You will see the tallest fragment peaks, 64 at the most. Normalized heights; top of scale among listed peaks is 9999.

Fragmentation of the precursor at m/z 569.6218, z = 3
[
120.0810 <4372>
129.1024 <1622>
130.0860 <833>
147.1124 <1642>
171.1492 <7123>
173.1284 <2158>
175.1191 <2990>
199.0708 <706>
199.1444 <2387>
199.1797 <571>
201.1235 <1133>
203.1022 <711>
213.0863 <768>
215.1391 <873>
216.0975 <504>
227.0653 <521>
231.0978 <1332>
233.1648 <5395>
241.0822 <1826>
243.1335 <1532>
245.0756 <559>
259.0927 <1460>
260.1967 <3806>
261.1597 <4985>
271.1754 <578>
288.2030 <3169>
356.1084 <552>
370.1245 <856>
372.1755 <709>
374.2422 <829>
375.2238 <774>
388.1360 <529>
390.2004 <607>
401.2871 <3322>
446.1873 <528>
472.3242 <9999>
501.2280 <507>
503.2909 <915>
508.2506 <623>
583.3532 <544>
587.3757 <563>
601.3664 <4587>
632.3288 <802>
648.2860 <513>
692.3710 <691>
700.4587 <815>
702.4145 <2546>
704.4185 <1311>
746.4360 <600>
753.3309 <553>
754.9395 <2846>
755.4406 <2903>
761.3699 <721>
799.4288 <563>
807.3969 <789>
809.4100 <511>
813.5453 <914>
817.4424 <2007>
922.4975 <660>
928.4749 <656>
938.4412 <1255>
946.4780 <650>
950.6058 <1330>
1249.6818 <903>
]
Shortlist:
* FLIEEEEDTEAILR - confident, 99%
Mods: none
Chemical formula: C75H119N17O28
Monoisotopic mass: 1705.8410 Da
From protein: EF-hand domain-containing protein (PSYICH_LOCUS10773, A0A9P0D503)
Position in protein: 90-103
Organism: Psylliodes chrysocephalus
Measured neutral mass: 1705.844 Da
Order taken from the database: F1-L2
Interpreted peaks: 175.1191 (y1), 288.2030 (y2), 401.2871 (y3), 472.3242 (y4), 601.3664 (y5), 702.4145 (y6), 817.4424 (y7), 946.4780 (y8), 261.1597 (b2), 374.2422 (b3), 503.2909 (b4), 632.3288 (b5), 761.3699 (b6), 271.1754 (y2-NH3), 583.3532 (y5-H2O), 799.4288 (y7-H2O), 928.4749 (y8-H2O), 233.1648 (a2), 203.1022 (TE-CO internal), 213.0863 (TE-H2O internal), 215.1391 (IE-CO internal), 227.0653 (ED-H2O internal), 231.0978 (TE internal), 241.0822 (EE-H2O internal), 243.1335 (IE internal), 245.0756 (ED internal), 259.0927 (EE internal), 370.1245 (EEE-H2O internal), 372.1755 (IEE internal), 388.1360 (EEE internal), 120.0810 (F immonium)
Probable co-eluting peptide: VVTGGTELHLLLVDLK (3+), giving 147.1124 (y1), 199.1444 (b2), 260.1967 (y2), 375.2238 (y3), 587.3757 (y5), 700.4587 (y6), 813.5453 (y7), 950.6058 (y8)

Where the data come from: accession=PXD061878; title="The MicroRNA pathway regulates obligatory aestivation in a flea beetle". The sample derives from Psylliodes chrysocephalus. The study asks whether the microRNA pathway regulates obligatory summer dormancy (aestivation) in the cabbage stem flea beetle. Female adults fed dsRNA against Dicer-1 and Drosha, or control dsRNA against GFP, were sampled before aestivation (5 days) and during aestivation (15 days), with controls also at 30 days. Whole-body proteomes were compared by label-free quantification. Sample details: material: whole body, adult females (pool of 4). The digest was prepared with trypsin. MS/MS on Q Exactive, fragmentation by HCD.